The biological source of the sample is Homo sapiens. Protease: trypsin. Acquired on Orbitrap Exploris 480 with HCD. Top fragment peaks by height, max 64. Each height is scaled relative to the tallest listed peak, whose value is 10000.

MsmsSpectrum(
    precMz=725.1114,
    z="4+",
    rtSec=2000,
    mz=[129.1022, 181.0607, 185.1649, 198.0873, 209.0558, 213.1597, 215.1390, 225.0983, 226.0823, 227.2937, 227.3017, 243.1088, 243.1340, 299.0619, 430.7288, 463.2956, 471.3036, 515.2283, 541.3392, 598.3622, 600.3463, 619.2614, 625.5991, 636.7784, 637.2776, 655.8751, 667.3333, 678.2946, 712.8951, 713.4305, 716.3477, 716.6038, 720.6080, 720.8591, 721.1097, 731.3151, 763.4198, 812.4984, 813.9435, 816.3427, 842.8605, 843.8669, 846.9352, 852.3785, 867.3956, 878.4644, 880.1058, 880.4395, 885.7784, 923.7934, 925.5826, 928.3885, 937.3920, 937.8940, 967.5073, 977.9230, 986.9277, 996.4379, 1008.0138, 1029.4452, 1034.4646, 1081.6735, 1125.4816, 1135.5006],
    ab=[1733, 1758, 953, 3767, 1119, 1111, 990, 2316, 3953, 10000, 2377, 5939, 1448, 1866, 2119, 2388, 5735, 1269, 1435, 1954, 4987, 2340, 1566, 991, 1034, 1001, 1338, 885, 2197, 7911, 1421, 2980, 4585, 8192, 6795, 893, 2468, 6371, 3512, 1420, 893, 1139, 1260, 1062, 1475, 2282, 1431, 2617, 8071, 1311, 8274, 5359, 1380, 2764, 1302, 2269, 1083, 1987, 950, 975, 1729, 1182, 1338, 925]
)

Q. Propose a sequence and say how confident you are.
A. QNPSTREAEEETTNDNGVLVLEPARK 99%

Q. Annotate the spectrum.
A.
ion	m/z
y4	471.3036
y5	600.3463
y6	713.4305
y7	812.4984
y8	925.5826
y8++	463.2956
y10	1081.6735
y10++	541.3392
y11++	598.3622
y12++	655.8751
y13++	712.8951
y14++	763.4198
y15++	813.9435
y16++	878.4644
y24+++	885.7784
y25+++	923.7934
b2	243.1088
b17++	937.3920
b18++	986.9277
y1-H2O	129.1022
b2-H2O	225.0983
b2-NH3	226.0823
b8-NH3	867.3956
b9-NH3	996.4379
b10-NH3	1125.4816
b12-NH3++	678.2946
b15-H2O++	842.8605
b17-H2O++	928.3885
b18-H2O++	977.9230
b19-H2O++	1034.4646
precursor-H2O++++	720.6080
precursor-NH3++++	720.8591
int. VL-CO	185.1649
int. VL	213.1597
int. LE-CO	215.1390
int. LE	243.1340
precursor-NH3++++ isotope	721.1097
b17++ isotope	937.8940

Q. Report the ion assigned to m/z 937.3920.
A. m/z 937.3920 = b17++; the first 17 residues (QNPSTREAEEETTNDNG), charge 2+.

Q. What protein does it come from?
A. Cell surface glycoprotein MUC18 (MCAM, P43121), residues 287 to 312.

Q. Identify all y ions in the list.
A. y4, y5, y6, y7, y8, y10, y11, y12, y13, y14, y15, y16, y24 and y25.

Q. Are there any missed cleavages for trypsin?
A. 2, after R6 and R25.